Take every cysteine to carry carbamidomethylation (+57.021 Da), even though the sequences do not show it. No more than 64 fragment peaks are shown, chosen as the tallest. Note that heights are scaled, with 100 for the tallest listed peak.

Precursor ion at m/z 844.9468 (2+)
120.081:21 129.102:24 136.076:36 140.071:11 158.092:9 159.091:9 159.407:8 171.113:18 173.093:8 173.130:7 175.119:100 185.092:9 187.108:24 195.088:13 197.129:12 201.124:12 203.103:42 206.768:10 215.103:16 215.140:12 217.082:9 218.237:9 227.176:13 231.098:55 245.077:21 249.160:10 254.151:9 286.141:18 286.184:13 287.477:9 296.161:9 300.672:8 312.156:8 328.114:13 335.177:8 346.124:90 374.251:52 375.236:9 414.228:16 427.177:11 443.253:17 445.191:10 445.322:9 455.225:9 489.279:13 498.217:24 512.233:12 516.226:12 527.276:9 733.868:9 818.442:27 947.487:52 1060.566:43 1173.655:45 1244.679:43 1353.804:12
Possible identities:
1. TEDVALIESLEDAKR (prob. 99%)
Elemental formula: C71H121N19O28
Backbone bonds with an ion: 10 of 14
Precursor neutral mass: 1687.879 Da
Residues whose order the peaks leave open: T1-E2, S9-E11, A13-K14
Annotated peaks: 158.092 -> y1-NH3, 171.113 -> int. VA, 173.130 -> int. SL-CO, 175.119 -> y1, 187.108 -> int. DV-CO, 201.124 -> int. SL, 203.103 -> a2, 215.103 -> int. DV, 217.082 -> int. ES, 227.176 -> int. LI, 231.098 -> b2, 245.077 -> int. ED, 286.141 -> int. DVA, 286.184 -> y2-NH3, 328.114 -> b3-H2O, 346.124 -> b3, 374.251 -> y3, 427.177 -> b4-H2O, 443.253 -> int. LIES, 445.191 -> b4, 489.279 -> y4, 498.217 -> b5-H2O, 516.226 -> b5, 818.442 -> y7, 947.487 -> y8, 1060.566 -> y9, 1173.655 -> y10, 1244.679 -> y11

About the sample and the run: Sample origin: Chlamydomonas reinhardtii. Recorded for this sample: strain: M32; genotype: wild type; material: isolated cilia. The digest was prepared with trypsin. Spectra from Q Exactive HF, fragmentation method HCD.